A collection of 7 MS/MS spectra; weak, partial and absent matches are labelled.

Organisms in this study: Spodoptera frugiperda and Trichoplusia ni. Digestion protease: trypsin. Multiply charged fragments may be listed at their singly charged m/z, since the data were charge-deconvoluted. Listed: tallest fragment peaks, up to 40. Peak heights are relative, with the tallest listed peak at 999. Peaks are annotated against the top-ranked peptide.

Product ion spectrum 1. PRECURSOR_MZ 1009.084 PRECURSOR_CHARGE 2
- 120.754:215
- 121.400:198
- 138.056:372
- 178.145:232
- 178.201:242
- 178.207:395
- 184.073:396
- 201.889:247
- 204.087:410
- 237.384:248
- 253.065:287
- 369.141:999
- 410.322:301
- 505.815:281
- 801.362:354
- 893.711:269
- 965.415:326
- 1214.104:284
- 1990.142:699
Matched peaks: no assignments
Suggested sequence: no reliable match

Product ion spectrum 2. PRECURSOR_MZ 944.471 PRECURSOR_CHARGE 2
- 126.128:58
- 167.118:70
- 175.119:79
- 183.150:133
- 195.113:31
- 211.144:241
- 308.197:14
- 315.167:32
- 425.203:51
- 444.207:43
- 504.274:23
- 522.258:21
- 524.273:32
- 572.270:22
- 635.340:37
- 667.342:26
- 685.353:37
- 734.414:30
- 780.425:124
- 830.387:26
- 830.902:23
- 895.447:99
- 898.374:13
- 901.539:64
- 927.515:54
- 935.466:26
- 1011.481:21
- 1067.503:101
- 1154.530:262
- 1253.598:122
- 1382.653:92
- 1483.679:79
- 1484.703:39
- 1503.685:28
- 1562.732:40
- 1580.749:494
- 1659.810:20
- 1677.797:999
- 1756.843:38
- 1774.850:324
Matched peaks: no assignments
Suggested sequence: not identified

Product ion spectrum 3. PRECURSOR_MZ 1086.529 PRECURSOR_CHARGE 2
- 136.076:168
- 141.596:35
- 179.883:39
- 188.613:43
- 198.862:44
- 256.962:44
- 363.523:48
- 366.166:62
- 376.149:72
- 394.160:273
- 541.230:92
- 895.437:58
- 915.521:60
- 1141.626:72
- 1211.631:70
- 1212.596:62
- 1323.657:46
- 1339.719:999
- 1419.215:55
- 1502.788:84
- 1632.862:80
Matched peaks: 1211.631 y10; 376.149 b3 +(+42.01)-MTT; 136.076 immonium Y
Suggested sequence: (+42.01)-MTTNIMLNYSADIMERVK
Chance of being right: 50%
Could also be: something unlisted - 50%

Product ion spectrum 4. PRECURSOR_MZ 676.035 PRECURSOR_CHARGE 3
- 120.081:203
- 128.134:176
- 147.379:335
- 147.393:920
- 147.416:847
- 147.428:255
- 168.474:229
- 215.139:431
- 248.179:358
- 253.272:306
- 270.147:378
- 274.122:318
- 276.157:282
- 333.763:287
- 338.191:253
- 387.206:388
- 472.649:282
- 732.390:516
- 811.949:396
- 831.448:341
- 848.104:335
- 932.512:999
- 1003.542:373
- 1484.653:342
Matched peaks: no assignments
Suggested sequence: no peptide assigned

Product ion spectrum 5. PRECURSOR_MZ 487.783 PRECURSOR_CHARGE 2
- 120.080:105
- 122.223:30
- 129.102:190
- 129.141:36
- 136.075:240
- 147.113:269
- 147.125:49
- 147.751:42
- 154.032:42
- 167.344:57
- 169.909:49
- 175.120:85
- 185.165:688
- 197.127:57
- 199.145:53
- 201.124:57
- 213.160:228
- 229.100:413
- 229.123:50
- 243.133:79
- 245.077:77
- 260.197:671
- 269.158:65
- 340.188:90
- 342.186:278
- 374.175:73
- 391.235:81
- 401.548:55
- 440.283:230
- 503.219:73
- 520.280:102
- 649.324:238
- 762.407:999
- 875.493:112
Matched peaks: 147.113 y1 +K; 260.197 y2 +L; 391.235 y3 +M; 520.280 y4 +E; 649.324 y5 +E; 762.407 y6 +I; 875.493 y7 +I; 213.160 b2 +VI; 129.102 y1-H2O; 185.165 a2; 243.133 int(IE); 374.175 int(EML); 503.219 int(IEEM)
Suggested sequence: VIIEEMLK
Chance of being right: 98%
Molecular formula: C44H79N9O13S; Matched intensity: 64%

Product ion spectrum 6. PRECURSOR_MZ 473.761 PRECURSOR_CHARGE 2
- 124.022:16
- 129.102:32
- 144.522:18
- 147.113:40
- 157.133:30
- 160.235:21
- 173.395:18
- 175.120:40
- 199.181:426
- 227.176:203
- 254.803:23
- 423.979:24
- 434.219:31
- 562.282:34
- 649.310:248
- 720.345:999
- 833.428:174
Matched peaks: 175.120 y1 +R; 434.219 y3 +MQ; 562.282 y4 +Q; 649.310 y5 +S; 720.345 y6 +A; 833.428 y7 +L; 227.176 b2 +LL; 199.181 a2
Suggested sequence: LLASQMQR
Chance of being right: 95%
Molecular formula: C39H71N13O12S; Matched intensity: 91%

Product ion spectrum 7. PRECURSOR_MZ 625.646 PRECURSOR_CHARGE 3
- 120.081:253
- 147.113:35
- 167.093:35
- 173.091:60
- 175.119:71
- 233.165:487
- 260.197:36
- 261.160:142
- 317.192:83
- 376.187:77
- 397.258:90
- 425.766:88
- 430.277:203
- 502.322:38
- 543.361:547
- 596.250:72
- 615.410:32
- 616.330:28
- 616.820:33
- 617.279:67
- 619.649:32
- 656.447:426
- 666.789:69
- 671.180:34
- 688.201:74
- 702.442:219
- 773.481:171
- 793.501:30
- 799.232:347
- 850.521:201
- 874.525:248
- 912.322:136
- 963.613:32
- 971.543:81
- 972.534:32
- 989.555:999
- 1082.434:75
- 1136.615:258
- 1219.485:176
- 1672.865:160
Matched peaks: no assignments
Suggested sequence: no peptide assigned